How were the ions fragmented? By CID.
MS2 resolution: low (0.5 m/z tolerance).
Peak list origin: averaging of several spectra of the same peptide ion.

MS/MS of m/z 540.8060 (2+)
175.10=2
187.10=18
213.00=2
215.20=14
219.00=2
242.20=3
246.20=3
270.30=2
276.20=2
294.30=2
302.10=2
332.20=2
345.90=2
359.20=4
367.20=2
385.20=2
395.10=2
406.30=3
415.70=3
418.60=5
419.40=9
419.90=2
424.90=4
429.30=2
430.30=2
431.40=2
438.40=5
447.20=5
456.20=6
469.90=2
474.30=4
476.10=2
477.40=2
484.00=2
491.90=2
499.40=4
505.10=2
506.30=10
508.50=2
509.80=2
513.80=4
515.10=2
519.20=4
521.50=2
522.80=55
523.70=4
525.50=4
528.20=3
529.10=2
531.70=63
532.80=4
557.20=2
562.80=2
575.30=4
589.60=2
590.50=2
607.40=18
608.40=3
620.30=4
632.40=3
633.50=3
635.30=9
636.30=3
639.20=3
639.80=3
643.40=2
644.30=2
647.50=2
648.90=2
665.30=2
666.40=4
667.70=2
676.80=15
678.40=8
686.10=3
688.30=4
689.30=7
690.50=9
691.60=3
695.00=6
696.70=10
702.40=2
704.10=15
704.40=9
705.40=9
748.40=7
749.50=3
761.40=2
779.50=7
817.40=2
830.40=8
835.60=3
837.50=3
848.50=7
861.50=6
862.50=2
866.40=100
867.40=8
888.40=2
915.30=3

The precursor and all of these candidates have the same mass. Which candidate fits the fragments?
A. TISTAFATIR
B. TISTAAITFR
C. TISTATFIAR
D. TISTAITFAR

(C)

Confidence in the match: high
Peak annotations: a(2) at 187.10, b(2) at 215.20, y(2) at 246.20, y(3) at 359.20, b(4)-H2O at 385.20, b(5)-H2O at 456.20, b(5) at 474.30, y(4) at 506.30, precursor-H2O++ at 531.70, b(6) at 575.30, y(5) at 607.40, y(5) 13C at 608.40, y(6) at 678.40, b(7)-H2O at 704.40, y(7) at 779.50, b(8)-H2O at 817.40, b(8) at 835.60, y(8)-H2O at 848.50, y(8) at 866.40, y(8) 13C at 867.40